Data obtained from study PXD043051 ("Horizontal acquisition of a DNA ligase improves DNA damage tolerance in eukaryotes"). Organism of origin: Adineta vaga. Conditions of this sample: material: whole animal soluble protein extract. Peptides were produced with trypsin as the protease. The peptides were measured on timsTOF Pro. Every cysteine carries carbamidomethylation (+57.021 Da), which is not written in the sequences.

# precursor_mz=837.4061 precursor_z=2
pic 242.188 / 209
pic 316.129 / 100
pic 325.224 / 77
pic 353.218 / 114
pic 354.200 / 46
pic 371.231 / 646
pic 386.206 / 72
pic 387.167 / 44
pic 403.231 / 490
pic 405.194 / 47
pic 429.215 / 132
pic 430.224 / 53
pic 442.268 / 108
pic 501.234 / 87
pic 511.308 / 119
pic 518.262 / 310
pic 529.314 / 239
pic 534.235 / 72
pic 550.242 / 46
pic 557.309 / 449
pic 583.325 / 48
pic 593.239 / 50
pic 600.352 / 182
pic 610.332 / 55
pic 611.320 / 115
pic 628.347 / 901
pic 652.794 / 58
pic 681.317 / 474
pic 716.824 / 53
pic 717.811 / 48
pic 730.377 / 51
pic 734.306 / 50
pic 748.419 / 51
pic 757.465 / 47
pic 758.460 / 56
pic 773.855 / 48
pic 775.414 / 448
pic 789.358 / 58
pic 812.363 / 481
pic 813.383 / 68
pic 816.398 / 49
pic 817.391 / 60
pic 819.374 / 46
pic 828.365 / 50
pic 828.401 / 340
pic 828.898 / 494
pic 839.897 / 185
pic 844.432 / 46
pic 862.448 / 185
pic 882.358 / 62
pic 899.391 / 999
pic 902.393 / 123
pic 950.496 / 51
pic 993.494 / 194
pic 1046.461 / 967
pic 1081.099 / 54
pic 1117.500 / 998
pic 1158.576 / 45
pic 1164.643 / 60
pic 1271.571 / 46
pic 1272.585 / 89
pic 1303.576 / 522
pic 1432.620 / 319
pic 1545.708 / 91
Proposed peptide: KLEWAFSMYDIDR
Confidence in the match: 0.99
Modifications: none | Theoretical neutral mass: 1672.7919 Da | Mass error: +3.4 ppm | Bonds covered: 10 of 12 | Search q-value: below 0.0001 | Neutral mass: 1672.798 Da | Order taken from the database: I11-R13
Ions assigned:
y3: 403.231
y4: 518.262
y5: 681.317
y6: 812.363
y7: 899.391
y8: 1046.461
y9: 1117.500
y10: 1303.576
y11: 1432.620
y11++: 716.824
y12: 1545.708
b2: 242.188
b3: 371.231
b4: 557.309
b5: 628.347
b6: 775.414
b7: 862.448
b8: 993.494
b10: 1271.571
y3-NH3: 386.206
y4-NH3: 501.234
y7-NH3: 882.358
y9-H2O++: 550.242
b3-H2O: 353.218
b3-NH3: 354.200
b5-H2O: 610.332
b5-NH3: 611.320
b7-H2O: 844.432
a4: 529.314
a5: 600.352
precursor-H2O++: 828.401
precursor-NH3++: 828.898
int EW: 316.129
int EWA: 387.167
int WAF: 405.194
int LEW: 429.215
int EWAF: 534.235